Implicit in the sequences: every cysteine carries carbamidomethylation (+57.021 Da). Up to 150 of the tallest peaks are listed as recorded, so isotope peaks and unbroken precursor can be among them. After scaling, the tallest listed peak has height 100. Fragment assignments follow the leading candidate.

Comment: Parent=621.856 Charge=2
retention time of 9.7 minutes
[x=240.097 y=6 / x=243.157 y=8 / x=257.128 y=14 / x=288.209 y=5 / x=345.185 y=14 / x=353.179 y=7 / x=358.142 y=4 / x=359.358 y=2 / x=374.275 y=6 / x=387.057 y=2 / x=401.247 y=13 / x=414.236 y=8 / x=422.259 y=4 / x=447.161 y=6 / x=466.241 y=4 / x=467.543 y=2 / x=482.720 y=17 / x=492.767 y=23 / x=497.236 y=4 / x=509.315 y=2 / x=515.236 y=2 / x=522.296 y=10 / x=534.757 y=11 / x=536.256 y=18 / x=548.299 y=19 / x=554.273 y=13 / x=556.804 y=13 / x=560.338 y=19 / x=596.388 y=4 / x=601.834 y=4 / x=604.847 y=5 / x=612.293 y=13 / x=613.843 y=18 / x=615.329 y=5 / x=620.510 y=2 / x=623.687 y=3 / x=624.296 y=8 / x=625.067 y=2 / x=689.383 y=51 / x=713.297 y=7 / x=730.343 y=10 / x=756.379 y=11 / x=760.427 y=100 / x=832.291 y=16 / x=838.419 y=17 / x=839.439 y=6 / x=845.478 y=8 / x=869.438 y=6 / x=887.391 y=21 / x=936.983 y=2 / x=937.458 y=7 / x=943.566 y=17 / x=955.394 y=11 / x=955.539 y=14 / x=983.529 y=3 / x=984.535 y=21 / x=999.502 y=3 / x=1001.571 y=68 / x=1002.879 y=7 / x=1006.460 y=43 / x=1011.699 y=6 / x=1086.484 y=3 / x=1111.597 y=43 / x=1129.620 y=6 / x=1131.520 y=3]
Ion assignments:
374.275 → y3 +KVK
560.338 → y5 +GE
689.383 → y6 +E
760.427 → y7 +A
1001.571 → y9 +QI
1129.620 → y10 +Q
869.438 → b8
984.535 → y9-NH3
492.767 → y9-NH3++
1111.597 → y10-H2O
556.804 → y10-NH3++
353.179 → b3-NH3
414.236 → GEKV internal
Putative IDs: {"IQQIAEGEKVK": "99%"}
Modified residues: none; Molecular formula: C54H95N15O18; Calculated monoisotopic mass: 1241.6980 Da; Intensity explained: 45%; Protein match: Flotillin-2 (FLOT2, Q14254); Species: Homo sapiens; Observed mass: 1241.697 Da; Residues the ladder does not order: Q3-I4, G7-E8, K9-K11

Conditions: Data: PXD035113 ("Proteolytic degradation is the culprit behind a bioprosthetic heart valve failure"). Origin (species): Homo sapiens. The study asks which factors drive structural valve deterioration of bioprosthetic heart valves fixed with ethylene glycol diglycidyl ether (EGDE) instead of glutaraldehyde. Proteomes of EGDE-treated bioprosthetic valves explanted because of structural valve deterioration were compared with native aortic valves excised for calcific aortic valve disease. Digestion protease: trypsin. The data come from maXis.